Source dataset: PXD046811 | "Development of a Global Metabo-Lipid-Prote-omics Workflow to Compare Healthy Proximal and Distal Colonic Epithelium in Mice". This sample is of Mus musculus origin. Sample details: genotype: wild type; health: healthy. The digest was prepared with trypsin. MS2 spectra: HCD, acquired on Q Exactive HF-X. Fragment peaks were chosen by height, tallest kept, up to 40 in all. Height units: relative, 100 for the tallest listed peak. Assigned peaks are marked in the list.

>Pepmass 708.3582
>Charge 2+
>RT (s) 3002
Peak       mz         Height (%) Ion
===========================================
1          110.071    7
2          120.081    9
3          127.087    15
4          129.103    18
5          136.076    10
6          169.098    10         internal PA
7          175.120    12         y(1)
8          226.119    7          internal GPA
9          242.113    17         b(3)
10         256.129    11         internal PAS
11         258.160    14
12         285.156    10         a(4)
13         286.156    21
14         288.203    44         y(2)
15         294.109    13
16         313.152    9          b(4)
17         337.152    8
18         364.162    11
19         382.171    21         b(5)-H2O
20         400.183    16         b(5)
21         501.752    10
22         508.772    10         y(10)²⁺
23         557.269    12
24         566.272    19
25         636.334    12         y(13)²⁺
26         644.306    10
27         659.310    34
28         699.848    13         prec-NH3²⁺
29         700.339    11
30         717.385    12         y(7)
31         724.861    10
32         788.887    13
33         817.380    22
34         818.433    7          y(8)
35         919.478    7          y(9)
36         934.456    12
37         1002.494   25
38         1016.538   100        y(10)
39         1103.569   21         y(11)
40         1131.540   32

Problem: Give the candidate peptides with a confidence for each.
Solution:
1. SGPASPTTGSAVDIR: 99%